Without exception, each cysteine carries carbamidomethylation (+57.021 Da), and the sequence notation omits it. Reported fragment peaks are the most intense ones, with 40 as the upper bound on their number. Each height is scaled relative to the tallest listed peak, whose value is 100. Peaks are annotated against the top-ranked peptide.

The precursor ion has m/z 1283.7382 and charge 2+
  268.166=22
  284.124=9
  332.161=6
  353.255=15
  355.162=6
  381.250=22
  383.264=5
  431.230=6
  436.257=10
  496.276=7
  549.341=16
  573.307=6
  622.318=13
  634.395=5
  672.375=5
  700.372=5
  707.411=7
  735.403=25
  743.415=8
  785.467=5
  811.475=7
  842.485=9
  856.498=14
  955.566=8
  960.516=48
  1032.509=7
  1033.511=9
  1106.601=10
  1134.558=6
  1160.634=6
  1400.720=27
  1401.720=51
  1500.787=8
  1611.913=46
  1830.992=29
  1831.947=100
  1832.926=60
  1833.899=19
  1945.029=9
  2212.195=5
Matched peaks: [(383.264, "b4"), (785.467, "b8"), (856.498, "b9"), (955.566, "b10"), (960.516, "y8"), (1160.634, "y10"), (1611.913, "y15")]
Matches:
  LLGVLAM(ox)AAVPAGLITVPFIENVNK: 90%
Theoretical neutral mass: 2565.4604 Da | Matched intensity: 19% | Bond coverage: 6 of 24 | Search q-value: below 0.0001 | Organism: Ectocarpus siliculosus
Another precursor seems to contribute: DAPAPGLIPSFVPGLTPEAEIFNGR, charge 2, m/z 1283.17; its peaks: b3 284.124, b4 355.162, b7 622.318, b8 735.403, y9 1032.509, y13 1400.720

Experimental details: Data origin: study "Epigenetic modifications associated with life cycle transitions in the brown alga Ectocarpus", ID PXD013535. The sample analysed here came from Ectocarpus siliculosus. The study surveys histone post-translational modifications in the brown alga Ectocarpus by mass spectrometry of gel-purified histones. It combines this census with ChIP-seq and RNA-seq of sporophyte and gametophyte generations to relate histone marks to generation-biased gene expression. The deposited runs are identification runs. Sample details: strain: Ec32; material: histones from isolated nuclei; extract: acid-extracted histones, SDS-PAGE gel band, protease digest. Digestion was done with trypsin. Acquisition: HCD on Q Exactive HF-X.